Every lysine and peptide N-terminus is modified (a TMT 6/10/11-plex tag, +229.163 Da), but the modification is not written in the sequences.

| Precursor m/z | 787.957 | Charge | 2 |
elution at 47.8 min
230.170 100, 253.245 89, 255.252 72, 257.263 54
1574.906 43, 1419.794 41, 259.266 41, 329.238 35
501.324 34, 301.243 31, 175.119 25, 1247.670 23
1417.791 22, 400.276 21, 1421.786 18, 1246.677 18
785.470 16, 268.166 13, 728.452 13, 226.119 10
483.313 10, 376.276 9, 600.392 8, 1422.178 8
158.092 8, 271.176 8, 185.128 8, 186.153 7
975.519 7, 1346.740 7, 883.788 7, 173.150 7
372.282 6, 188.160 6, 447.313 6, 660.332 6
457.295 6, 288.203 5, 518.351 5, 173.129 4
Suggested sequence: VATVQGLSGTGSLR (prob. 0.99)
Matched intensity: 49%
Protein: Aspartate aminotransferase (KIW84_060753, A0A9D4W2A0)
Protein positions: 149-162
Taxon: Pisum sativum
Measured neutral mass: 1573.899 Da
Order taken from the database: L7-S12
Peak annotations:
175.12  y1 +R
288.20  y2 +L
975.52  y10
1246.68  y13 +ATV
329.24  b1 +V
400.28  b2 +A
501.32  b3 +T
600.39  b4 +V
728.45  b5 +Q
785.47  b6 +G
158.09  y1-NH3
271.18  y2-NH3
660.33  y7-NH3
483.31  b3-H2O
301.24  a1
372.28  a2
1574.91  precursor
230.17  intact tag
1247.67  y13 13C

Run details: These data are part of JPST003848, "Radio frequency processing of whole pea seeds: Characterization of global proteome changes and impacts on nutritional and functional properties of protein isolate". The sample was taken from Lathyrus oleraceus subsp. oleraceus. Recorded for this sample: material: seed protein isolate. Peptides were generated by digestion with trypsin. What were the spectra measured on? Q Exactive.